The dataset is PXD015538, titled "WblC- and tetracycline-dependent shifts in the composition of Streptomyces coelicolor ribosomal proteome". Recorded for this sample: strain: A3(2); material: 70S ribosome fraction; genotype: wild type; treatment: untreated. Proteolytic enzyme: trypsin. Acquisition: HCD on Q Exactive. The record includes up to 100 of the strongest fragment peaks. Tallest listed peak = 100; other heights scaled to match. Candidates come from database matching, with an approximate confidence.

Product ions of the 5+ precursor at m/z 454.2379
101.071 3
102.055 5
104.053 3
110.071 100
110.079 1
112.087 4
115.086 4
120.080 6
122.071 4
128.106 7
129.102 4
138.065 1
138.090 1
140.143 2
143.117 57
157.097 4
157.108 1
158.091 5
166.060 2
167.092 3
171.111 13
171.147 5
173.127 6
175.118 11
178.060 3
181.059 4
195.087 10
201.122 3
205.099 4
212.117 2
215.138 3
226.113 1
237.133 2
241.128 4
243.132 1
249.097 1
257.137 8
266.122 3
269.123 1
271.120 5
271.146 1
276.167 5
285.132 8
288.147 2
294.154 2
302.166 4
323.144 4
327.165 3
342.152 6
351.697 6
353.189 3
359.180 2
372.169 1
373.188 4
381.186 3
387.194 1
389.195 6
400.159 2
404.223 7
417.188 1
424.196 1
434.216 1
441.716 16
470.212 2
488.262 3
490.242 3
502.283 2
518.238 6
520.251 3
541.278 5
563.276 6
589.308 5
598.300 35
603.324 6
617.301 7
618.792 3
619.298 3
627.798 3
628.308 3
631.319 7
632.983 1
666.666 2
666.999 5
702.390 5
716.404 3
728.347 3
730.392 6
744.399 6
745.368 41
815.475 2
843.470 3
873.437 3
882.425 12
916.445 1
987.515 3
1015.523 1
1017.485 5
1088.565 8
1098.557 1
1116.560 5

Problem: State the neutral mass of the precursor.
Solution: The expression (m/z − 1.00728) × 5 evaluates to 2266.153 Da.

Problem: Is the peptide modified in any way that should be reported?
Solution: None to report.

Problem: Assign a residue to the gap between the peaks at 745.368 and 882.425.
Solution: The gap equals 137.057 and corresponds to histidine (H), which has a residue mass of 137.059.

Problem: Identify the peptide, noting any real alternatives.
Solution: AVVTMRELLESGVHFGHQTR
Certainty: 99%

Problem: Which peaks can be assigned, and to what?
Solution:
imm. Q 101.071
imm. E 102.055
imm. M 104.053
imm. H 110.071
imm. R-NH3 112.087
imm. F 120.080
GV-CO internal 129.102
a2 143.117
GV internal 157.097
y1-H2O 157.108
y1-NH3 158.091
GH-CO internal 167.092
b2 171.111
VT-CO internal 173.127
y1 175.118
GH internal 195.087
VT internal 201.122
EL-CO internal 215.138
VH internal 237.133
EL internal 243.132
HF-CO internal 257.137
HQ internal 266.122
y4++ 271.146
y2 276.167
HF internal 285.132
MR internal 288.147
GVH internal 294.154
GHQ internal 323.144
HFG internal 342.152
y6++ 373.188
SGVH internal 381.186
y3-NH3 387.194
TMR internal 389.195
y3 404.223
MRE internal 417.188
y7++ 441.716
FGHQ internal 470.212
VTMR internal 488.262
TMRE internal 518.238
y4 541.278
y10++ 563.276
y15+++ 589.308
y5 598.300
y11-H2O++ 618.792
y11-H2O++ iso1 619.298
y11++ 627.798
y16+++ 632.983
y17+++ 666.666
y17+++ iso1 666.999
y6-NH3 728.347
y6 745.368
y7 882.425
y19++ 1098.557